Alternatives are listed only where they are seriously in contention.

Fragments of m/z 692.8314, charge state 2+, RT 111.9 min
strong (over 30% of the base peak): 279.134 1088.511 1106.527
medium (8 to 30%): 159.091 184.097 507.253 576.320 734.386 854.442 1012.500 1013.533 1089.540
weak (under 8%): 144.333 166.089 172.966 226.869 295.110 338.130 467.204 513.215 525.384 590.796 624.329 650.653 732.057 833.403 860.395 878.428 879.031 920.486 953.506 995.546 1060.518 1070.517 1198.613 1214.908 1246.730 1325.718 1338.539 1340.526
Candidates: {"EGWGTPHIK(+100.02)PY": "fairly confident, 90%"}
PTMs: succinylation on K9
Matched intensity: 62%
Bond coverage: 5 of 10
Source protein: Branched-chain-amino-acid aminotransferase, mitochondrial (BAT1, P38891)
Residues: 64-74
Organism: Saccharomyces cerevisiae
Observed mass: 1383.648 Da
Order not shown by the fragments: E1-G2, G4-T5, P6-I8, P10-Y11
Peak labels: 159.091 [Imm-W] | 279.134 [y2] | 507.253 [y3] | 513.215 [b5-H2O] | 590.796 [y9-H2O++] | 854.442 [y6] | 860.395 [b8-H2O] | 878.428 [b8] | 1012.500 [y8] | 1088.511 [b9-H2O] | 1106.527 [b9] | 1198.613 [y9]

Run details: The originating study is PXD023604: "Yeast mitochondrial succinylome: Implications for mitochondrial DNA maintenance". Species: Saccharomyces cerevisiae. The sample: material: mitochondria (mitoplasts); genotype: wild type; extract: anti-succinyllysine enrichment. The enzyme used for digestion was trypsin. The spectra come from LTQ Orbitrap Elite, and fragmentation was by HCD.